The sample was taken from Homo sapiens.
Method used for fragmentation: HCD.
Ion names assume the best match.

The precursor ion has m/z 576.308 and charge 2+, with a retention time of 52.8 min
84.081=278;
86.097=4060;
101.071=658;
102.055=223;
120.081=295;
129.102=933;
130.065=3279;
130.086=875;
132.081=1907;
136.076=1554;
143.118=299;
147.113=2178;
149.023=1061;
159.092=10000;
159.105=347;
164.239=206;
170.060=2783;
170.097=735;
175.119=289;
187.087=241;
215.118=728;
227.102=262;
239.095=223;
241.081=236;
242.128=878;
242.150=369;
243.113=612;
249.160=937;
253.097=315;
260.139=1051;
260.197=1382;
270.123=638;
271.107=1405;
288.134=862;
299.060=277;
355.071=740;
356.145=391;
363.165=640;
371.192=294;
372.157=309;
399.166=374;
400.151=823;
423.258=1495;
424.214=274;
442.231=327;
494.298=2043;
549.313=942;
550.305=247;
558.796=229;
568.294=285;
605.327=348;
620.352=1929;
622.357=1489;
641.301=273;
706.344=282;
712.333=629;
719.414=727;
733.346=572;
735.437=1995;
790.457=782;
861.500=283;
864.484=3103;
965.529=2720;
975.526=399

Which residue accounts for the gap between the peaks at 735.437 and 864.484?
The difference is 129.047, which corresponds to glutamate (E), residue mass 129.043.

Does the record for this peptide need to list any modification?
No, nothing to report.

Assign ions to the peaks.
147.113 y1 +K
260.197 y2 +I
423.258 y3 +Y
494.298 y4 +A
622.357 y5 +Q
735.437 y6 +L
864.484 y7 +E
965.529 y8 +T
288.134 b2 +WT
129.102 y1-18
130.086 y1-17
605.327 y5-17
270.123 b2-18
399.166 b3-18
712.333 b6-17
260.139 a2
242.150 LQ internal
363.165 QAY internal
371.192 ELQ internal
442.231 ELQA internal
84.081 imm(K-17)
86.097 imm(L/I)
101.071 imm(Q)
102.055 imm(E)
136.076 imm(Y)
159.092 imm(W)

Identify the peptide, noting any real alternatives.
1) WTELQAYIK (0.99)

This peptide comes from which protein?
Adenylyl cyclase-associated protein 1 (CAP1, Q01518), residues 190 to 198.

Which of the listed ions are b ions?
b2.

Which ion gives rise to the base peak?
The peak at m/z 159.092 is the ion imm(W), which here means the immonium ion of tryptophan.